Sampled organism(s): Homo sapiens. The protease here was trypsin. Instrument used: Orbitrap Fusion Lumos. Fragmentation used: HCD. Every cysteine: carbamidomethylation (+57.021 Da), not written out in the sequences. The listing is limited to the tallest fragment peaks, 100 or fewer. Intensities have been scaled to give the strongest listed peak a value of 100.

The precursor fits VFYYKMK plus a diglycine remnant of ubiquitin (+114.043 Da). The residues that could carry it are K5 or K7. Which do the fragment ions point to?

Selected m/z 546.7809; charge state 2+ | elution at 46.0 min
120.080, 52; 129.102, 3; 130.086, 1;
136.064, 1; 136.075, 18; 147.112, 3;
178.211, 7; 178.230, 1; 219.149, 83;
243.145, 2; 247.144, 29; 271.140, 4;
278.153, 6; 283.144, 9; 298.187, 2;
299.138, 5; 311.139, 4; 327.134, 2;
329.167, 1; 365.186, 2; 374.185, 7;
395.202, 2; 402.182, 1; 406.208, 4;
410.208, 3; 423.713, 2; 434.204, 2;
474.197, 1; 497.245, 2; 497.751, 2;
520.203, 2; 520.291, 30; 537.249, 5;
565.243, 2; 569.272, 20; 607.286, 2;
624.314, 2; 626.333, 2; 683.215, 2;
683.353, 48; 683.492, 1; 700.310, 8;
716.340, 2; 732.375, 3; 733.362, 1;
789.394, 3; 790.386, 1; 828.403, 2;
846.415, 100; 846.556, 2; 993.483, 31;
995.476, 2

Localization to K5 is in line with y1 at 147.112 and y2 at 278.153; localization to K7 is not. K5 is the modified position, so the peptide reads VFYYK[GG]MK.

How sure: 0.99
Assigned peaks:
- 147.112: y1 +K
- 278.153: y2 +M
- 520.291: y3 +K[GG]
- 683.353: y4 +Y
- 846.415: y5 +Y
- 423.713: y5^2
- 993.483: y6 +F
- 497.245: y6^2
- 247.144: b2 +VF
- 410.208: b3 +Y
- 129.102: y1-H2O
- 130.086: y1-NH3
- 219.149: a2
- 283.144: int(FY-CO)
- 299.138: int(YY-CO)
- 311.139: int(FY)
- 327.134: int(YY)
- 374.185: int(K[GG]M)
- 406.208: int(YK[GG])
- 537.249: int(YK[GG]M)
- 569.272: int(YYK[GG])
- 700.310: int(YYK[GG]M)
- 716.340: int(FYYK[GG])
- 120.080: imm(F)
- 136.075: imm(Y)
- 497.751: y6^2 13C